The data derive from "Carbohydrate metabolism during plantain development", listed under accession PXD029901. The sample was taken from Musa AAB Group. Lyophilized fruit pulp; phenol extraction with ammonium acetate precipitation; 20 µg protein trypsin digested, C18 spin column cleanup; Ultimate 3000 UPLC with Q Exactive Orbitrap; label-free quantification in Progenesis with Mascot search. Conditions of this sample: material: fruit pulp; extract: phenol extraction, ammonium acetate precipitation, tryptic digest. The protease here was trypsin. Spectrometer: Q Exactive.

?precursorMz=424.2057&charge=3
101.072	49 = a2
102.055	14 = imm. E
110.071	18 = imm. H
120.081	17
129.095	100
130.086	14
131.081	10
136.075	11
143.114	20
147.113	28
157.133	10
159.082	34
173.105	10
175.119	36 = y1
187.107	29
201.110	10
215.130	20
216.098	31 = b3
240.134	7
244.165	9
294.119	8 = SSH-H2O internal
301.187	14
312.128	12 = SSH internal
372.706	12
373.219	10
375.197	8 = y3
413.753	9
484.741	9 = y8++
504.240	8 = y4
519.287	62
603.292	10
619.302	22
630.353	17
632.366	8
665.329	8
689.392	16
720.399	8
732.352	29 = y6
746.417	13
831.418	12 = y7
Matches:
1. GASSHVLDEAER, probability 99%
Modifications: none
Chemical formula: C51H83N17O21
Monoisotopic mass: 1269.5949 Da
Matched intensity: 30%
Cleavages seen: 7 of 11
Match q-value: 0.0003
Neutral mass: 1269.595 Da
Residues the ladder does not order: G1-S3, L7-D8, A10-E11